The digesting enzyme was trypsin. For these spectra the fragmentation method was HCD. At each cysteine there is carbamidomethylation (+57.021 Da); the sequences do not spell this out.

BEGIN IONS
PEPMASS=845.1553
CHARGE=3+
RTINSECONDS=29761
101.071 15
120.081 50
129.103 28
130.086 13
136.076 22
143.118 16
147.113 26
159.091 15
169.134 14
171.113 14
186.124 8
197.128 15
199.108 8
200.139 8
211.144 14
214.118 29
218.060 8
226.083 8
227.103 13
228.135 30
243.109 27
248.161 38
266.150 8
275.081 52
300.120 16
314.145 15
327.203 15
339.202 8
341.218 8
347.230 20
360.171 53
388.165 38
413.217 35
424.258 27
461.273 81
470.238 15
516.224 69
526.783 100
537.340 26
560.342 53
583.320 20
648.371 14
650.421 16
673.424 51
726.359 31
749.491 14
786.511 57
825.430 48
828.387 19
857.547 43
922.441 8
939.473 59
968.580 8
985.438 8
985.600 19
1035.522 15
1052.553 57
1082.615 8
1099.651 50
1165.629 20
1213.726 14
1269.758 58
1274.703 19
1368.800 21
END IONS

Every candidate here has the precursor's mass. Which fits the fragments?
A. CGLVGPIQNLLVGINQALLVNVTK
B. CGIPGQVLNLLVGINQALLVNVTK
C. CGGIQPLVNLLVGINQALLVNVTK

Answer: C

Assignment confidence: 99%
Identified fragments: 101.071 Imm-Q, 129.103 y1-H2O, 130.086 y1-NH3, 143.118 internal GI-CO, 147.113 y1, 171.113 internal GI, 186.124 internal VN-CO, 200.139 internal NL-CO, 211.144 internal PL, 214.118 internal VN, 218.060 b2, 228.135 internal NL, 243.109 internal NQ, 248.161 y2, 275.081 b3, 314.145 internal NQA, 327.203 internal LVN, 339.202 internal IQP, 341.218 internal NLL, 347.230 y3, 360.171 a4, 388.165 b4, 413.217 internal GINQ, 424.258 internal PLVN, 461.273 y4, 516.224 b5, 537.340 internal PLVNL, 560.342 y5, 650.421 internal PLVNLL, 673.424 y6, 726.359 b7, 786.511 y7, 825.430 b8, 857.547 y8, 922.441 b9-NH3, 939.473 b9, 968.580 y9-NH3, 985.600 y9, 1035.522 b10-NH3, 1052.553 b10, 1082.615 y10-NH3, 1099.651 y10, 1165.629 b11, 1269.758 y12